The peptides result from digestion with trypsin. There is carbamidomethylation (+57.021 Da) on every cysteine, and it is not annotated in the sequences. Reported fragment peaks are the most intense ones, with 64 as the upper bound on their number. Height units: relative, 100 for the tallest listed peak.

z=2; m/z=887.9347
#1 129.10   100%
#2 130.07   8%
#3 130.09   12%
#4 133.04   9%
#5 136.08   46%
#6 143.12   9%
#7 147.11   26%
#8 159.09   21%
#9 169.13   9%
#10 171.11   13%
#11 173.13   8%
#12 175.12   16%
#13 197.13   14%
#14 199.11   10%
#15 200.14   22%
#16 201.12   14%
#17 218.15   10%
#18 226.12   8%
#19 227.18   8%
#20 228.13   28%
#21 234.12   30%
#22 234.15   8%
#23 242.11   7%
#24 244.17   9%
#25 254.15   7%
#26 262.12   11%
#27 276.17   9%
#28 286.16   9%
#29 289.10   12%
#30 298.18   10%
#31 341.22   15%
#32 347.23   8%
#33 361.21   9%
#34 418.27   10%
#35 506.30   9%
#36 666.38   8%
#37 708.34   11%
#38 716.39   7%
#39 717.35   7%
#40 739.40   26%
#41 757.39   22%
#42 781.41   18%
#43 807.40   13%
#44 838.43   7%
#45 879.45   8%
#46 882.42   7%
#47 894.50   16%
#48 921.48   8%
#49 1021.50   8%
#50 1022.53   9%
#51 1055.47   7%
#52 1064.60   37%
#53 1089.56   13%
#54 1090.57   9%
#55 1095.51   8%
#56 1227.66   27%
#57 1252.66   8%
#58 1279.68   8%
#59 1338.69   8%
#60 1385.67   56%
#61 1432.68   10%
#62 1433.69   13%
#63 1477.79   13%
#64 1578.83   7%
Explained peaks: y1-H2O 129.10, y1-NH3 130.09, imm. C(cam) 133.04, imm. Y 136.08, y1 147.11, y2 234.15, b3-H2O 242.11, y3 347.23, y4 418.27, y6 666.38, y7 781.41, y8 894.50, y10 1064.60, y11 1227.66, y12-NH3 1338.69
Candidate sequences:
- GTTCQYGLIDTFALSK, probability 0.99
Modified residues: only the fixed ones; Calculated monoisotopic mass: 1773.8607 Da; Share of listed intensity explained: 36%; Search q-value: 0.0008; Measured neutral mass: 1773.855 Da